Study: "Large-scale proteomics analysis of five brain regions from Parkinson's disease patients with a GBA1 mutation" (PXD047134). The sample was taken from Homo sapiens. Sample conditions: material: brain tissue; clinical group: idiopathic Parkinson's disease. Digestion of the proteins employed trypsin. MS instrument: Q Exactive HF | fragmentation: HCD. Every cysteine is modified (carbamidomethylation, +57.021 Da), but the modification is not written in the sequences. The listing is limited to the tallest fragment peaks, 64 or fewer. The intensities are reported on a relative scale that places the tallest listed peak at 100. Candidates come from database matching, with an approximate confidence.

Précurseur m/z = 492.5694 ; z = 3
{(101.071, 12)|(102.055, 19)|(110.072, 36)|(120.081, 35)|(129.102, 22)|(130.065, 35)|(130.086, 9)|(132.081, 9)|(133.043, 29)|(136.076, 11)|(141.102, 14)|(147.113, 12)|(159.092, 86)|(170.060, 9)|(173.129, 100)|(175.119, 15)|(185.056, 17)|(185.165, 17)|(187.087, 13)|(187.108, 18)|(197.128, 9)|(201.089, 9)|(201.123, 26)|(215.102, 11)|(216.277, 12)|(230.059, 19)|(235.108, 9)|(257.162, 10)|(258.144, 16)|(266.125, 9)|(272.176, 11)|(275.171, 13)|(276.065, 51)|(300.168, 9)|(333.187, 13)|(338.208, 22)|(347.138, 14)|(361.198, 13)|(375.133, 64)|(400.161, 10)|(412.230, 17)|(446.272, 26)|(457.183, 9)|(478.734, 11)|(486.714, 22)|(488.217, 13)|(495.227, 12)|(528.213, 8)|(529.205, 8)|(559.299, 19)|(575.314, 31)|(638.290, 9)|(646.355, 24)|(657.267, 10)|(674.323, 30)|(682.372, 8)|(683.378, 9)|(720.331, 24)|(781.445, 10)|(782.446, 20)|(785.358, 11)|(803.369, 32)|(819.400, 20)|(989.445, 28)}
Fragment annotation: y1 +R = 175.119; y2 +W = 361.198; y5 +TEE = 720.331; y6 +V = 819.400; y7^2 +H = 478.734; y10^2 +DFG = 638.290; b2 +TV = 201.123; a2 = 173.129; internal DFGH = 457.183; immonium E = 102.055; immonium H = 110.072; immonium F = 120.081; immonium W = 159.092
Top candidate: TVDFGHVTEEWR, probability 0.85
PTMs: none; Formula: C66H94N18O21; Mass error: +1.5 ppm; Intensity explained: 31%; Backbone bonds with an ion: 6 of 11; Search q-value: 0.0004; From protein: Synaptotagmin-1 (SYT1, P21579); Observed mass: 1474.686 Da